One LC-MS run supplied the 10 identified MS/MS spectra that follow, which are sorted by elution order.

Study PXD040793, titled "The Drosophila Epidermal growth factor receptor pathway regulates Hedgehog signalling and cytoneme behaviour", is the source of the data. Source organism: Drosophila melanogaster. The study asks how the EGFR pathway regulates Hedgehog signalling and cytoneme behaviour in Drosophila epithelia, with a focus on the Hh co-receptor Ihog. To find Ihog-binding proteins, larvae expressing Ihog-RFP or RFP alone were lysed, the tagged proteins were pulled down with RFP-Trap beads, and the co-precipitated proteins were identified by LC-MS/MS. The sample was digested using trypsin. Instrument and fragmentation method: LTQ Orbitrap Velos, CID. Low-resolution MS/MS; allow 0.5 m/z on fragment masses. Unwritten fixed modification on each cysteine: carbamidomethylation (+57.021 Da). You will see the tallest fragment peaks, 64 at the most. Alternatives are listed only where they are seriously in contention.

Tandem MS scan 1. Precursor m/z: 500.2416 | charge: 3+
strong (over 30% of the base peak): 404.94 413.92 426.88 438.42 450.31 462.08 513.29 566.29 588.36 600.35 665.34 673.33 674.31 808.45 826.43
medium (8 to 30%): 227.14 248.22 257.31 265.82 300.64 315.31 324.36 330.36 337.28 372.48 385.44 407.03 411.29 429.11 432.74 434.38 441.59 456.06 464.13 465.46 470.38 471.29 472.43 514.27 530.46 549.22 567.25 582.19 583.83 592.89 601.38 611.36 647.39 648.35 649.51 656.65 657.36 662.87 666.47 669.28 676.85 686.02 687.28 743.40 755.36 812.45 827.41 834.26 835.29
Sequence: DAHDTFFVNHPAK (99%)
Modifications: none; Error: +1.9 ppm; Protein: Phenylalanine--tRNA ligase alpha subunit (alpha-PheRS, Q9W3J5); Species: Drosophila melanogaster; Neutral mass: 1497.703 Da
Peaks accounted for: 315.31 is y3, 438.42 is y11+++, 462.08 is y12+++, 549.22 is y5-NH3, 566.29 is y5, 567.25 is y5 13C, 588.36 is y10++, 592.89 is b10++, 665.34 is y6, 666.47 is y6 13C, 669.28 is b6-H2O, 676.85 is b12++, 687.28 is b6, 812.45 is y7, 834.26 is b7, 835.29 is b7 13C

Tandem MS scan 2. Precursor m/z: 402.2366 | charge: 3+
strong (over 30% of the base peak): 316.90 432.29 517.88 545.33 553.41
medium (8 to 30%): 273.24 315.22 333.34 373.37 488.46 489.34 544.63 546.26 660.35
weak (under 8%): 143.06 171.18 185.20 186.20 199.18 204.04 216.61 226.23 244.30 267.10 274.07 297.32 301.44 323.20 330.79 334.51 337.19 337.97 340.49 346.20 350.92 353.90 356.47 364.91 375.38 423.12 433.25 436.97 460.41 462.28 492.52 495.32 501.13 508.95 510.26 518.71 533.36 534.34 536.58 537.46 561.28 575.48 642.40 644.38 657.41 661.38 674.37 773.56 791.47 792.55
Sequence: VADKFVIVEGK (99%)
Modifications: none; Error: +1.4 ppm; Protein: Protein lethal(2)essential for life (l(2)efl, P82147); Species: Drosophila melanogaster; Neutral mass: 1203.688 Da
Peaks accounted for: 143.06 is a2, 171.18 is b2, 204.04 is y2, 216.61 is y4++, 273.24 is y5++, 315.22 is y3-H2O, 330.79 is b6++, 333.34 is y3, 432.29 is y4, 433.25 is y4 13C, 460.41 is y8++, 517.88 is y9++, 545.33 is y5, 546.26 is y5 13C, 553.41 is y10++, 561.28 is b5, 660.35 is b6, 661.38 is b6 13C, 773.56 is b7, 791.47 is y7

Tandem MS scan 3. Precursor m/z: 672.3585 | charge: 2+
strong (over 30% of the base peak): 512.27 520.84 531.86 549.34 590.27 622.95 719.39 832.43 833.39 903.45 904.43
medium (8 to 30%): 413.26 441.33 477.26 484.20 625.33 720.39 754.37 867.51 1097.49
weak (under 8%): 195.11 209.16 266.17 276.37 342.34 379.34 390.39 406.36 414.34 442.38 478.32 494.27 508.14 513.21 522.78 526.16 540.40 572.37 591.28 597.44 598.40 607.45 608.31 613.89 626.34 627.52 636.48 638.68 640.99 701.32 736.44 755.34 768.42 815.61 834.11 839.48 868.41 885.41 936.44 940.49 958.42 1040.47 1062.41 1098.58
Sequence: VFGHALEISNTR (99%)
Modifications: none; Error: +2.3 ppm; Protein: Interference hedgehog (ihog, Q9VM64); Species: Drosophila melanogaster; Neutral mass: 1342.702 Da
Peaks accounted for: 413.26 is a4, 441.33 is b4, 442.38 is b4 13C, 477.26 is y4, 478.32 is y4 13C, 484.20 is a5, 494.27 is b5-H2O, 512.27 is b5, 513.21 is b5 13C, 520.84 is y9++, 549.34 is y10++, 572.37 is y5-H2O, 590.27 is y5, 591.28 is y5 13C, 622.95 is y11++, 625.33 is b6, 626.34 is b6 13C, 701.32 is y6-H2O, 719.39 is y6, 720.39 is y6 13C, 736.44 is b7-H2O, 754.37 is b7, 755.34 is b7 13C, 832.43 is y7, 833.39 is y7 13C, 839.48 is a8, 867.51 is b8, 868.41 is b8 13C, 885.41 is y8-H2O, 903.45 is y8, 904.43 is y8 13C, 936.44 is b9-H2O, 1097.49 is y10, 1098.58 is y10 13C

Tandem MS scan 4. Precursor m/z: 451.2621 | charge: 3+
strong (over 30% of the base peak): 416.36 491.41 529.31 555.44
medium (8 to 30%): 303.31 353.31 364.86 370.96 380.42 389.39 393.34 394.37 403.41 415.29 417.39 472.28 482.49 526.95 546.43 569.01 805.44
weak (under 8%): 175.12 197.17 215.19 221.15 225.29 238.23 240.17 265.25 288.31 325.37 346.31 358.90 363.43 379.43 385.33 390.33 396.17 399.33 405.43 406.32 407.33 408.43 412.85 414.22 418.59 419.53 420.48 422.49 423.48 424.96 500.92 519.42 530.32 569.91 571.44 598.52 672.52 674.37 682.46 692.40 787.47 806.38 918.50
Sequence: ELGATHTLLLQR (99%)
Modifications: none; Error: +1.9 ppm; Protein: Sorbitol dehydrogenase (Sord2, O96299); Species: Drosophila melanogaster; Neutral mass: 1350.764 Da
Peaks accounted for: 175.12 is y1, 215.19 is a2, 303.31 is y2, 353.31 is b4-H2O, 370.96 is y10+++ or b4, 403.41 is b8-H2O++, 416.36 is y3, 417.39 is y3 13C, 472.28 is b5, 482.49 is y8-H2O++, 491.41 is y8++, 526.95 is y9++, 529.31 is y4, 530.32 is y4 13C, 546.43 is y10-H2O++, 555.44 is y10++, 805.44 is b8-H2O, 806.38 is b8-H2O 13C

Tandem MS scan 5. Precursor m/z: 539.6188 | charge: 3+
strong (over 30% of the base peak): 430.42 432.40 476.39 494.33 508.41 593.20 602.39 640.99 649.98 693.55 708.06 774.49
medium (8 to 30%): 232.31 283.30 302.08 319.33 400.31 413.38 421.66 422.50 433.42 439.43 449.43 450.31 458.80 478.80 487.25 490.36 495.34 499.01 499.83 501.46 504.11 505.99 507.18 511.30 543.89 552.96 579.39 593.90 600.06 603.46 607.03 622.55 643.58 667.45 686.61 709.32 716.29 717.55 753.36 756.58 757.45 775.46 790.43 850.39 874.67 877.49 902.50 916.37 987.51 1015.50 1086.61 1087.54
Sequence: LSNHSDVYVAVISGR (99%)
Modifications: none; Error: +1.7 ppm; Protein: BcDNA.GH08860 (Tps1, Q9Y119); Species: Drosophila melanogaster; Neutral mass: 1615.835 Da
Peaks accounted for: 232.31 is y2, 319.33 is y3, 432.40 is y4, 433.42 is y4 13C, 458.80 is b8++, 508.41 is b9++, 543.89 is b10++, 593.20 is b11++, 602.39 is y6, 603.46 is y6 13C, 640.99 is b12-H2O++, 649.98 is b12++, 693.55 is b13++, 709.32 is y13++, 753.36 is b7, 916.37 is b8, 1015.50 is b9, 1086.61 is b10, 1087.54 is b10 13C

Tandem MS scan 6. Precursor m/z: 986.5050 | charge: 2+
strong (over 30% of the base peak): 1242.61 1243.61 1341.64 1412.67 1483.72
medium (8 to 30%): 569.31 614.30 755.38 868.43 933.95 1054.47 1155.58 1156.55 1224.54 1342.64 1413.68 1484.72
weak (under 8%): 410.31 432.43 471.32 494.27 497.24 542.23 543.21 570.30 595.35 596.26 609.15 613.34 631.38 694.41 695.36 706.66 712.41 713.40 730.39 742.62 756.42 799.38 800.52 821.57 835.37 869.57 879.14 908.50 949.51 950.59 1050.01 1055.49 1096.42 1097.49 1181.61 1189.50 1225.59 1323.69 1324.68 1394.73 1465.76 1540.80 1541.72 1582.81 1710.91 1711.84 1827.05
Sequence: NTSSVAAVSTSVLGEHGIDK (99%)
Modifications: none; Error: +2.3 ppm; Neutral mass: 1970.995 Da
Peaks accounted for: 471.32 is b5-H2O, 542.23 is b6-H2O, 543.21 is b6-NH3, 569.31 is y5, 570.30 is y5 13C, 613.34 is b7-H2O, 614.30 is b7-NH3, 631.38 is b7, 712.41 is b8-H2O, 713.40 is b8-NH3, 730.39 is b8, 742.62 is y15++, 755.38 is y7, 756.42 is y7 13C, 799.38 is b9-H2O, 800.52 is b9-H2O 13C, 835.37 is y17++, 868.43 is y8, 869.57 is y8 13C, 879.14 is y18++, 949.51 is y9-H2O, 1054.47 is y10, 1055.49 is y10 13C, 1155.58 is y11, 1156.55 is y11 13C, 1224.54 is y12-H2O, 1242.61 is y12, 1243.61 is y12 13C, 1323.69 is y13-H2O, 1341.64 is y13, 1342.64 is y13 13C, 1394.73 is y14-H2O, 1412.67 is y14, 1413.68 is y14 13C, 1465.76 is y15-H2O, 1483.72 is y15, 1484.72 is y15 13C, 1540.80 is b16, 1541.72 is b16 13C, 1582.81 is y16, 1710.91 is b18

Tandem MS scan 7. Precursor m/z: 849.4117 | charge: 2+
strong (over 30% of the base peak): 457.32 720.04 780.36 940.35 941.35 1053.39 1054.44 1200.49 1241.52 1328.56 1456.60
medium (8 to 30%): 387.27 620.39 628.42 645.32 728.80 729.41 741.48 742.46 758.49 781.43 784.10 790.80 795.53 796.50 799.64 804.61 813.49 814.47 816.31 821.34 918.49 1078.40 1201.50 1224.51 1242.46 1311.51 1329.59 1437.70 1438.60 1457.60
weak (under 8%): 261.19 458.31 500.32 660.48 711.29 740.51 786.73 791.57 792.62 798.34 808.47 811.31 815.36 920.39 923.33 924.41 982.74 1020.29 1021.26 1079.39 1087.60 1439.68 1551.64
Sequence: LQQQFLCCYPVNK (99%)
Modifications: only the fixed ones; Error: +1.4 ppm; Neutral mass: 1696.809 Da
Peaks accounted for: 261.19 is y2, 457.32 is y4, 458.31 is y4 13C, 620.39 is y5, 628.42 is b5-NH3, 645.32 is b5, 728.80 is y11++, 740.51 is b6-H2O, 758.49 is b6, 780.36 is y6, 781.43 is y6 13C, 918.49 is b7, 923.33 is y7-NH3, 940.35 is y7, 941.35 is y7 13C, 1053.39 is y8, 1054.44 is y8 13C, 1078.40 is b8, 1079.39 is b8 13C, 1200.49 is y9, 1201.50 is y9 13C, 1224.51 is b9-NH3, 1241.52 is b9, 1242.46 is b9 13C, 1311.51 is y10-NH3, 1328.56 is y10, 1329.59 is y10 13C, 1437.70 is b11, 1438.60 is b11 13C, 1456.60 is y11, 1457.60 is y11 13C, 1551.64 is b12

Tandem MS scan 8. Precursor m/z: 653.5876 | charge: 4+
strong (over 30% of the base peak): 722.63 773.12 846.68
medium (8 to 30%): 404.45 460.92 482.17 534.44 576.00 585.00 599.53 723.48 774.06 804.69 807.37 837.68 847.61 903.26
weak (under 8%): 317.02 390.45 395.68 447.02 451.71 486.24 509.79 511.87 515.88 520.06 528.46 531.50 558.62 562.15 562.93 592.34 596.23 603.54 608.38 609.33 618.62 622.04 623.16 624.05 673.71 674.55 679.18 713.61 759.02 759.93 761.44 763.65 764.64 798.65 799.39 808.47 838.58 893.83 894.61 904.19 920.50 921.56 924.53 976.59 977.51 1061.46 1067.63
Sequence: SLHNHAFIFTPTALHYCDVVIR (99%)
Modifications: only the fixed ones; Error: +1.8 ppm; Neutral mass: 2610.321 Da
Peaks accounted for: 404.45 is b7++, 460.92 is b8++, 482.17 is y12+++, 486.24 is y4, 534.44 is b9++, 576.00 is b10-H2O++, 585.00 is b10++, 722.63 is y12++, 761.44 is y6, 773.12 is y13++, 804.69 is y20+++, 807.37 is b7, 808.47 is b7 13C, 837.68 is y14-H2O++, 846.68 is y14++, 903.26 is y15++, 920.50 is b8, 924.53 is y7, 976.59 is y16++, 1061.46 is y8, 1067.63 is b9

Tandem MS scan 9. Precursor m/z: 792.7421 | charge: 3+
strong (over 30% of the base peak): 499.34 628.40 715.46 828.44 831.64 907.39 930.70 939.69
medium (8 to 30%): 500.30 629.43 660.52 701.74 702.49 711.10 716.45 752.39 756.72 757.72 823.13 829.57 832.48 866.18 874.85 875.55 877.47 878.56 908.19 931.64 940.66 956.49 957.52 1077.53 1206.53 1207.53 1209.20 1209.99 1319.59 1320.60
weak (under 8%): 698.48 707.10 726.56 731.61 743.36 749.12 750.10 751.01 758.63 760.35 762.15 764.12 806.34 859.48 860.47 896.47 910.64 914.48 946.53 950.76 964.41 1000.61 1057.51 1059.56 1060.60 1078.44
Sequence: LSYGEQQASLEITQISEPINR (99%)
Modifications: none; Error: +3.2 ppm; Neutral mass: 2375.204 Da
Peaks accounted for: 499.34 is y4, 500.30 is y4 13C, 628.40 is y5, 629.43 is y5 13C, 660.52 is b12++, 707.10 is y12++, 711.10 is b13++, 715.46 is y6, 716.45 is y6 13C, 806.34 is b7, 828.44 is y7, 829.57 is y7 13C, 831.64 is b15++, 859.48 is b8-H2O, 866.18 is b16-H2O++, 874.85 is b16++, 877.47 is b8, 878.56 is b8 13C, 914.48 is y16++, 930.70 is b17-H2O++, 939.69 is b17++, 946.53 is b9-H2O, 956.49 is y8, 964.41 is b9, 1057.51 is y9, 1059.56 is b10-H2O, 1060.60 is b10-H2O 13C, 1077.53 is b10, 1078.44 is b10 13C, 1206.53 is b11, 1207.53 is b11 13C, 1319.59 is b12, 1320.60 is b12 13C

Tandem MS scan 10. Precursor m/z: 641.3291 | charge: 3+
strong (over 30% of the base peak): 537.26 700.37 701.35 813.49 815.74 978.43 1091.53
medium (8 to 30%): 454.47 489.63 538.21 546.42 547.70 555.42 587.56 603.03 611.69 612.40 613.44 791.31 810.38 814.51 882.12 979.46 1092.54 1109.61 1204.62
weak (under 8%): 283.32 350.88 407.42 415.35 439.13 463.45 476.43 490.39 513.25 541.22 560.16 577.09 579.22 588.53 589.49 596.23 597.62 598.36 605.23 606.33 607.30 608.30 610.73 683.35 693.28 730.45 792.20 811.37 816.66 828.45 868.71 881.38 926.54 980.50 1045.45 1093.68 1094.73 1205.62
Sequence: EYGLDHLPALIYFENK (90%)
Modifications: none; Error: +1.7 ppm; Protein: Hulk, isoform F (hlk, E1JGY6); Species: Drosophila melanogaster; Neutral mass: 1920.965 Da
Peaks accounted for: 350.88 is y5++, 407.42 is y6++, 454.47 is b8-H2O++, 537.26 is y4, 538.21 is y4 13C, 546.42 is b10-H2O++, 547.70 is y9++, 555.42 is b10++, 603.03 is b11-H2O++, 611.69 is b11++, 683.35 is y5-NH3, 700.37 is y5, 701.35 is y5 13C, 730.45 is y12++, 810.38 is b7-H2O, 811.37 is b7-H2O 13C, 813.49 is y6, 814.51 is y6 13C, 815.74 is y14++, 828.45 is b7, 926.54 is y7, 978.43 is b9-H2O, 979.46 is b9-H2O 13C, 1091.53 is b10-H2O, 1092.54 is b10-H2O 13C, 1109.61 is b10, 1204.62 is b11-H2O, 1205.62 is b11-H2O 13C